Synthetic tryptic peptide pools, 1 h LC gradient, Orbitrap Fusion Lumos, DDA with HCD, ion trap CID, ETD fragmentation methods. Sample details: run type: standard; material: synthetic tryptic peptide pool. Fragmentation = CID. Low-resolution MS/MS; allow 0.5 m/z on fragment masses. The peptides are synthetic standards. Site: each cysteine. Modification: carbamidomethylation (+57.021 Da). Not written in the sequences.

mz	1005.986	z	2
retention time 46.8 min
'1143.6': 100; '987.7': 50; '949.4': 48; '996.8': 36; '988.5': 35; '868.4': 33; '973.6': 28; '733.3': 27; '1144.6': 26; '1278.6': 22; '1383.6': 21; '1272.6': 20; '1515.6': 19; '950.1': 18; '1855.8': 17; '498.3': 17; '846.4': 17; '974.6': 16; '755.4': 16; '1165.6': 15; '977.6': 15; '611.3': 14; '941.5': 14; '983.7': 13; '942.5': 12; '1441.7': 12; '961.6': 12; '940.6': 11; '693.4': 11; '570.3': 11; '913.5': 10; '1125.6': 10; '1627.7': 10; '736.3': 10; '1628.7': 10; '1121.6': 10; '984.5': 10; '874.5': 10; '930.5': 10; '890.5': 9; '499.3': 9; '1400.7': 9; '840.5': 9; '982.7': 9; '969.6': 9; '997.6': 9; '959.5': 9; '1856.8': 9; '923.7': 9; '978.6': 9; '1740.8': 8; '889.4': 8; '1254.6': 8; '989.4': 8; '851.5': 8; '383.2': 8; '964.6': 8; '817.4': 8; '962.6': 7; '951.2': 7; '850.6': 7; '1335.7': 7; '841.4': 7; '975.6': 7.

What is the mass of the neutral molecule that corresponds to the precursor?
First m/z − 1.00728, then × 2: 2009.957 Da.

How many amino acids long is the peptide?
A total of 18 residues.

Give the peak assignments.
383.2 = b4, 570.3 = y5, 611.3 = b6, 733.3 = y6, 840.5 = a8, 846.4 = y7, 851.5 = b8-NH3, 868.4 = b8, 940.6 = y17-H2O^2, 941.5 = y8-H2O, 949.4 = y17^2, 959.5 = y8, 996.8 = prec-H2O^2, 1125.6 = y10-H2O, 1143.6 = y10, 1144.6 = y10+i, 1165.6 = b11, 1254.6 = y11-H2O, 1272.6 = y11, 1278.6 = b12, 1383.6 = y12-NH3, 1400.7 = y12, 1441.7 = b13, 1515.6 = y13, 1627.7 = b15, 1740.8 = b16, 1855.8 = b17, 1856.8 = b17+i

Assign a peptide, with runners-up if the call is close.
1. IPGDLDQEPSLLYADLDH [firm]

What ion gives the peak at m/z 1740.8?
m/z 1740.8 is due to b16, that is, the first 16 residues (IPGDLDQEPSLLYADL), charge 1+.

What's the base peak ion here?
m/z 1143.6: y10, the last 10 residues (PSLLYADLDH), charge 1+.

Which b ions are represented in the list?
b4, b6, b8, b11, b12, b13, b15, b16 and b17.